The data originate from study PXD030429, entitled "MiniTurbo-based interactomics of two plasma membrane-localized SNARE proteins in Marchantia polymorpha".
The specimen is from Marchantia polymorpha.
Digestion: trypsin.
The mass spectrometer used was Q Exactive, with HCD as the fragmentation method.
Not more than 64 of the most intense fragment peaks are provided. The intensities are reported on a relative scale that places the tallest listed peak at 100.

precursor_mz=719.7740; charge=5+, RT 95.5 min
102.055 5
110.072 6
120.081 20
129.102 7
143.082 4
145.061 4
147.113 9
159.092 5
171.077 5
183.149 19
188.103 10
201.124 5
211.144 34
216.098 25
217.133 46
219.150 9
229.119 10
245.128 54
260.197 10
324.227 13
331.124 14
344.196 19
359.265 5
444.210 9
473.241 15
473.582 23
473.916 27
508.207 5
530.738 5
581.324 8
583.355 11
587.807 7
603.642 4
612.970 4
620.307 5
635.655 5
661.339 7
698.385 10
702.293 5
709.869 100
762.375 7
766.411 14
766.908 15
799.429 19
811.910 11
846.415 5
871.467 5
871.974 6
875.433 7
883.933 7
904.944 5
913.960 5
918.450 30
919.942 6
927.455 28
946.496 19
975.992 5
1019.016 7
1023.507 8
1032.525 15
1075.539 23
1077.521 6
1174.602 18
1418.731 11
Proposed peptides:
1. NTDLEESKIHLWGVSGSPLIPFVEFTDSHVLK (99%)
Modifications: none; Elemental formula: C165H252N40O50; Calculated mass: 3593.8406 Da; Precursor error: -1.9 ppm; Protein: UspA domain-containing protein (AXG93_2619s1040, A0A176VP92); Order not shown by the fragments: N1-T2, S7-G13, S15-G16, P18-L19, S28-H29
Ion assignments: 102.055 -> immonium E; 110.072 -> immonium H; 120.081 -> immonium F; 129.102 -> y1-18; 145.061 -> internal-SG; 147.113 -> y1; 159.092 -> immonium W; 183.149 -> internal-PL-28; 188.103 -> a2; 201.124 -> internal-DL-28; 211.144 -> internal-PL; 216.098 -> b2; 217.133 -> internal-PF-28; 229.119 -> internal-DL; 245.128 -> internal-PF; 260.197 -> y2; 324.227 -> internal-PLI; 331.124 -> b3; 344.196 -> internal-PFV; 359.265 -> y3; 444.210 -> b4; 473.241 -> internal-PFVE; 473.582 -> y12(3+); 473.916 -> y12(3+) isotope; 581.324 -> y15(3+); 583.355 -> y5; 587.807 -> y10(2+); 620.307 -> internal-PFVEF; 661.339 -> y11(2+); 698.385 -> y6; 702.293 -> b6; 709.869 -> y12(2+); 762.375 -> b13(2+); 766.411 -> y13(2+); 766.908 -> y13(2+) isotope; 799.429 -> y7; 811.910 -> b14(2+); 846.415 -> b15-18(2+); 875.433 -> b16-17(2+); 883.933 -> b16(2+); 918.450 -> b17-18(2+); 927.455 -> b17(2+); 946.496 -> y8; 1023.507 -> b19-18(2+); 1032.525 -> b19(2+); 1075.539 -> y9; 1174.602 -> y10; 1418.731 -> y12